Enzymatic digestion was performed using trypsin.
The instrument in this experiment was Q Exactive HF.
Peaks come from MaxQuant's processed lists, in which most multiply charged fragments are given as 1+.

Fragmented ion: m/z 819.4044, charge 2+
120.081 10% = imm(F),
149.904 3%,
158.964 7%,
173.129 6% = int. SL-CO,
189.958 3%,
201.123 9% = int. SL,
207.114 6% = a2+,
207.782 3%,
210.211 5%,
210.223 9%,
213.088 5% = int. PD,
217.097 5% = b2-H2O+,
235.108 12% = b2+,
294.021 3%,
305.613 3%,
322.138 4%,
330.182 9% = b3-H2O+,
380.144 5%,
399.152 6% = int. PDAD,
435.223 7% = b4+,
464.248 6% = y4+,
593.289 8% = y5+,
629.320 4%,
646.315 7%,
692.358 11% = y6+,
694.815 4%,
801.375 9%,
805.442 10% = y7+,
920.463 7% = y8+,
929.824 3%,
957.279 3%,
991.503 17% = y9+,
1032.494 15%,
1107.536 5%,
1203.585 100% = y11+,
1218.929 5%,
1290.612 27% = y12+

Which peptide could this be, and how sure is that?
FSLSPDADIVETSTR
P(correct): 99%
Competing matches: none close

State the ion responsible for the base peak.
You are looking at y11+ at m/z 1203.585, which corresponds to the last 11 residues (PDADIVETSTR), charge 1+.

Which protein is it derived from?
Peptidase (NVIE_027700, A0A060HUE1), residues 336 to 350.